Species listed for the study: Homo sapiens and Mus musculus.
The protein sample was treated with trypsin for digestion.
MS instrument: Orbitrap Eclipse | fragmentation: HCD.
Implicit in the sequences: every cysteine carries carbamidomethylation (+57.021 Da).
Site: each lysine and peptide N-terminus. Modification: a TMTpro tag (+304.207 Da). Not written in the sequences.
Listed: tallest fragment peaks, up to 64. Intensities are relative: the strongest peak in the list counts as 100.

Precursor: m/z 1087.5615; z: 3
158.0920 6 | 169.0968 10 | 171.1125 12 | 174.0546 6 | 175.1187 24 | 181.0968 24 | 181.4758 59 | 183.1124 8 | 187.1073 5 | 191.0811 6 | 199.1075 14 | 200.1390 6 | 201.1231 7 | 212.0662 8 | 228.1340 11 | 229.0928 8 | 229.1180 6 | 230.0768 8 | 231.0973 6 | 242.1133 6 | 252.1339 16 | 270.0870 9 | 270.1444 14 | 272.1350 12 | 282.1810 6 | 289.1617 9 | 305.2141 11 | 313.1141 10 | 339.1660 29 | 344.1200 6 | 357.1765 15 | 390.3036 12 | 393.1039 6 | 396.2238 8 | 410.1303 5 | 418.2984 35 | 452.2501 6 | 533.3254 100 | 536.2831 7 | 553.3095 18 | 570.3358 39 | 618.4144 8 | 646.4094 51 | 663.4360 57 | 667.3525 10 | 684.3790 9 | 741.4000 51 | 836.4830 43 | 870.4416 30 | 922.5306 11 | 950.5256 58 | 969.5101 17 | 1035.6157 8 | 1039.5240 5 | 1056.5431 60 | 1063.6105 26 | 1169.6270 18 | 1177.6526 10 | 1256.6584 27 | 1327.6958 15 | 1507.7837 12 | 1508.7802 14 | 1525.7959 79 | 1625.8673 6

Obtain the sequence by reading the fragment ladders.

Taking the precursor at m/z 1087.5615 with its charge of 3+, we get a neutral mass of 3259.663 Da.

y series, C-terminal end first, starting from the mass of water plus a proton (19.018):
y1 175.1187: +156.1009 = R
y2 289.1617: +114.0430 = N
y? 570.3358: +281.1741 = an unread stretch
y? 684.3790: +114.0432 = N
y? 741.4000: +57.0210 = G
y? 870.4416: +129.0416 = E
y? 969.5101: +99.0685 = V
y? 1056.5431: +87.0330 = S
y? 1169.6270: +113.0839 = L/I
y? 1256.6584: +87.0314 = S
y? 1327.6958: +71.0374 = A
y? 1525.7959: +198.1001 = maybe P + T; order not shown
How far from the last y ion to MH+? 1734.87 = an unread stretch

b fragments, read from the N-terminus, starting with one proton (1.007):
b1 418.2984: +417.2911 = L/I with the terminal +304.21
b2 533.3254: +115.0270 = D
b3 646.4094: +113.0840 = L/I
b4 836.4830: +190.0736 = W(+3.99)
b5 950.5256: +114.0426 = N
b6 1063.6105: +113.0849 = L/I
b7 1177.6526: +114.0421 = N
b? 1507.7837: +330.1311 = an unread stretch

Across the two ladders, b 1507.7837 to the complement of y 1525.7959: 228.10 = maybe D + L/I, or E + V, or M + P, or N + N; order not shown

These steps get as far as LDLW(+3.99)NLN<330.1311><228.10><198.1001>ASLSVEGN<281.1741>NR, leaving the gaps open. L stands for leucine or isoleucine, which have the same mass.

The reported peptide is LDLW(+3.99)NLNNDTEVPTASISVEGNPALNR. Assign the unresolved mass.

330.1311: NDT, 330.118 by calculation
228.10: EV, 228.111 by calculation
198.1001: PT, 198.100 by calculation
281.1741: PAL, 281.174 by calculation
Total: 3259.665 Da calculated, 3259.663 Da from the precursor.

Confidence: 90%
Annotation:
ion	m/z
y1-NH3	158.0920
int(PA)	169.0968
int(PT-CO)	171.1125
y1	175.1187
int(PT-H2O)	181.0968
int(SI-H2O)	183.1124
int(SV)	187.1073
int(PT)	199.1075
int(NL-CO)	200.1390
int(SI)	201.1231
int(NL)	228.1340
int(NN)	229.0928
int(DL)	229.1180
int(ND)	230.0768
int(TE)	231.0973
int(PTA-H2O)	252.1339
int(PTA)	270.1444
y2-NH3	272.1350
int(PAL)	282.1810
y2	289.1617
tag ion	305.2141
int(NND)	344.1200
int(PTAS)	357.1765
a1	390.3036
int(NPAL)	396.2238
b1	418.2984
b2	533.3254
y5-NH3	553.3095
y5	570.3358
a3	618.4144
b3	646.4094
y6-NH3	667.3525
y6	684.3790
y7	741.4000
b4	836.4830
y8	870.4416
a5	922.5306
b5	950.5256
y9	969.5101
a6	1035.6157
y10-NH3	1039.5240
y10	1056.5431
b6	1063.6105
y11	1169.6270
b7	1177.6526
y12	1256.6584
y13	1327.6958
b10	1507.7837
y15-NH3	1508.7802
y15	1525.7959